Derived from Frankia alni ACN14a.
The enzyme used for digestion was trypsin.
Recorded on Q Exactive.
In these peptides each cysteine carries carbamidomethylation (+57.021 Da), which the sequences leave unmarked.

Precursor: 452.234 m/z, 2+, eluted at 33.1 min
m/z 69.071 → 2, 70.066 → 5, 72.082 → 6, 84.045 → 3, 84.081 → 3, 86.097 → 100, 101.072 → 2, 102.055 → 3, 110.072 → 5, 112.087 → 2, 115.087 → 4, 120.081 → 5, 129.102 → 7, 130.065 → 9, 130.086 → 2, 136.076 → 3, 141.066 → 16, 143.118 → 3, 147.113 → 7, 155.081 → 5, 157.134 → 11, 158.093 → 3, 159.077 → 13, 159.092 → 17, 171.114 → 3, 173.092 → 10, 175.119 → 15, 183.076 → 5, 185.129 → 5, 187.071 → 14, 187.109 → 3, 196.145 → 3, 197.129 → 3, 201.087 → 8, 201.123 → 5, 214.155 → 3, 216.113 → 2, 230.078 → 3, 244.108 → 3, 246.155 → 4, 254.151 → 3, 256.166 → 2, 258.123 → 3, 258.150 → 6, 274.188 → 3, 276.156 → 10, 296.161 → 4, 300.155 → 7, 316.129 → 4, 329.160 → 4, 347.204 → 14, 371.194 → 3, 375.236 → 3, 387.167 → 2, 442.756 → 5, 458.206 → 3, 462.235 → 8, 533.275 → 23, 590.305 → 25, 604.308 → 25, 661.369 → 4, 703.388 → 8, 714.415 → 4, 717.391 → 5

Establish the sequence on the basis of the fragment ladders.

Charge 2+ and m/z 452.234 put the neutral mass of the precursor at 902.453 Da.

Start at 19.018 (water plus a proton) and follow the y series from the C-terminus:
y1 147.113: +128.095 = K
y2 276.156: +129.043 = E
y3 462.235: +186.079 = W
y4 533.275: +71.040 = A
y5 604.308: +71.033 = A
y6 717.391: +113.083 = L/I
How far from the last y ion to MH+? 186.07 = a gap (could be W, or A + D, or E + G, in either order)

Here is the b series, read from the N-terminus and starting from a proton (1.007):
b ion 187.071: +186.064 = a gap (could be W, or A + D, or E + G, in either order)
b ion 300.155: +113.084 = L/I
b ion 371.194: +71.039 = A

That gives [gap 186.064]LAAWEK; these steps do not settle the rest. Leu and Ile weigh the same, so both are written L.

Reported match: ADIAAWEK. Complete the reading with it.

AD accounts for the 186.064 gap (calc. 186.064).
Whole peptide: calculated 902.450 Da, measured 902.453.

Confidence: 99%
Labelled peaks: y1 at 147.11, y2 at 276.16, y3 at 462.24, y4 at 533.28, y5 at 604.31, y6 at 717.39, b2 at 187.07, b3 at 300.16, b4 at 371.19, y1-H2O at 129.10, y1-NH3 at 130.09, a2 at 159.08, internal IA-CO at 157.13, internal IA at 185.13, internal IAA at 256.17, internal AW at 258.12, internal WE at 316.13, internal AAW at 329.16, internal AWE at 387.17, internal AAWE at 458.21, imm E-H2O at 84.05, imm K-NH3 at 84.08, imm L/I at 86.10, imm E at 102.06, imm W at 159.09